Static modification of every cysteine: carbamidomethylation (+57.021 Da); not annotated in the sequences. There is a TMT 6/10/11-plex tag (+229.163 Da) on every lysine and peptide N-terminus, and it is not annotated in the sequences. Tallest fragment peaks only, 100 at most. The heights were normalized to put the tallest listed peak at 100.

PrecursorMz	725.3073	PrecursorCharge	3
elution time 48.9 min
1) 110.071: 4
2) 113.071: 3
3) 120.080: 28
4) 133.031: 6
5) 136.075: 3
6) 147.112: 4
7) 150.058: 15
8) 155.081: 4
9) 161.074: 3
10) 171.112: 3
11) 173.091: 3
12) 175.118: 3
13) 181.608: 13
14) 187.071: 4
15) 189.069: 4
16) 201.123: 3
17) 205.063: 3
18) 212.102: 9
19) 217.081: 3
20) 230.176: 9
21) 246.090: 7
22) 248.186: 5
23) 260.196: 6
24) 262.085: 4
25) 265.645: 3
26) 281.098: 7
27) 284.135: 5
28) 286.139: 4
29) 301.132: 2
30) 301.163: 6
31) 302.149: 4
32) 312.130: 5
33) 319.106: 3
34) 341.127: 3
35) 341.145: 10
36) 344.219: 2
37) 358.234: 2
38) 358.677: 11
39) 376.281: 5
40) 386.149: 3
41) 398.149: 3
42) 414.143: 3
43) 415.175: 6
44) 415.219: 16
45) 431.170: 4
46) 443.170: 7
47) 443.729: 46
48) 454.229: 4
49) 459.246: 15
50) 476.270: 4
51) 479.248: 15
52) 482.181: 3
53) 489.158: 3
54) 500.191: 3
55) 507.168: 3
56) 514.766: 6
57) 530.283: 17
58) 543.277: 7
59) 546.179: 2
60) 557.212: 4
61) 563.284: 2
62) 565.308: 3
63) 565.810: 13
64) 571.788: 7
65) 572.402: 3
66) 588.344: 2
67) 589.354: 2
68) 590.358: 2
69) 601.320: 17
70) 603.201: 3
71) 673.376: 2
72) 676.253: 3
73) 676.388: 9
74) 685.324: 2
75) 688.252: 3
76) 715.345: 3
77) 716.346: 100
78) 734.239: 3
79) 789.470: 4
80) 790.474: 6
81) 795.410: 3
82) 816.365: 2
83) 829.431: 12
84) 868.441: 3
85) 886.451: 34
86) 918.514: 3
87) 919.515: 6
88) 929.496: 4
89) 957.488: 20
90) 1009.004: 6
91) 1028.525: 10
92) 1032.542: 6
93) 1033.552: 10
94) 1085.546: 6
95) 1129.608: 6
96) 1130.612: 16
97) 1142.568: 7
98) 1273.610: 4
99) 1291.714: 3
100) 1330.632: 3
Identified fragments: b5+ = 716.35 | b7+ = 886.45 | b8+ = 957.49 | b3+ = 530.28 | b4+ = 601.32 | b2+ = 459.25 | y1+ = 150.06 | b6+ = 829.43 | b9+ = 1028.53 | y2+ = 281.10 | b11+ = 1142.57 | internal-GGM = 246.09 | b10+ = 1085.55 | a8+ = 929.50 | b12+ = 1273.61 | internal-DLG = 286.14 | internal-GGM[+15.9949] = 262.09 | b7-H2O+ = 868.44 | internal-GGM[+15.9949]G = 319.11 | b13+ = 1330.63 | b1+ = 344.22
First choice: NDAADLGAAGGMGGMGGM[+15.9949]GGMM, probability 50% / NDAADLGAAGGMGGM[+15.9949]GGMGGMM, probability 45%
Organism: Escherichia coli

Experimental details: The biological source of the sample is Escherichia coli. Sample conditions: strain: DH5-alpha; material: cell lysate digest; medium: LB broth. Protein digestion was performed with trypsin. Recorded with HCD fragmentation (instrument: Orbitrap Fusion).